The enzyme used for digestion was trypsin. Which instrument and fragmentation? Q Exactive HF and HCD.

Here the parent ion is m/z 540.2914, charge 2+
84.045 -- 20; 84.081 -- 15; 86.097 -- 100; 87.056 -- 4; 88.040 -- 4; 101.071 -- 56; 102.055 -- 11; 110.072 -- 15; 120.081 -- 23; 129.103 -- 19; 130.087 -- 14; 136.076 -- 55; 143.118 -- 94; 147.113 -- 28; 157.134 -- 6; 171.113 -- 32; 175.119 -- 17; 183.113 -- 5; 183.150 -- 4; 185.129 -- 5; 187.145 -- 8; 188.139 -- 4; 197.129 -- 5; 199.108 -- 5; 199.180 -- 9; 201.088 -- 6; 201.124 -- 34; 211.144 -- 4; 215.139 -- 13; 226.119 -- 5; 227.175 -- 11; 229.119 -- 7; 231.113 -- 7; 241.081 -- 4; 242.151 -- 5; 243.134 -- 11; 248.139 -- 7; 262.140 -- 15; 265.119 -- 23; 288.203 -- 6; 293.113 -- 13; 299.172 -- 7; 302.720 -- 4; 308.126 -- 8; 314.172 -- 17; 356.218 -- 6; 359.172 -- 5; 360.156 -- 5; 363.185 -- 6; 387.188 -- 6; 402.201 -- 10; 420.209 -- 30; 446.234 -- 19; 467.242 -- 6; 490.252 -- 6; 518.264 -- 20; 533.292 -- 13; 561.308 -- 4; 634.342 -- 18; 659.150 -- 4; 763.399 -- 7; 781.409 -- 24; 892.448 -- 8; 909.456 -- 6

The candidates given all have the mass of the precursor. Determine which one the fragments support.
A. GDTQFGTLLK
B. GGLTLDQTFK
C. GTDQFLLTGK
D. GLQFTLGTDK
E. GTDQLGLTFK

Answer: D
Number of matched b and y ions: 1 for A, 1 for B, 1 for C, 9 for D and 1 for E.

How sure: firm
Assignments: 147.113 = y1 +K | 262.140 = y2 +D | 363.185 = y3 +T | 420.209 = y4 +G | 533.292 = y5 +L | 634.342 = y6 +T | 781.409 = y7 +F | 171.113 = b2 +GL | 299.172 = b3 +Q | 129.103 = y1-H2O | 130.087 = y1-NH3 | 402.201 = y4-H2O | 763.399 = y7-H2O | 892.448 = y8-NH3 | 143.118 = a2 | 187.145 = internal TL-CO | 197.129 = internal TL-H2O | 215.139 = internal TL | 242.151 = internal LQ | 387.188 = internal LGTD | 84.045 = imm Q-NH3 | 84.081 = imm K-NH3 | 86.097 = imm L/I | 88.040 = imm D | 101.071 = imm Q | 120.081 = imm F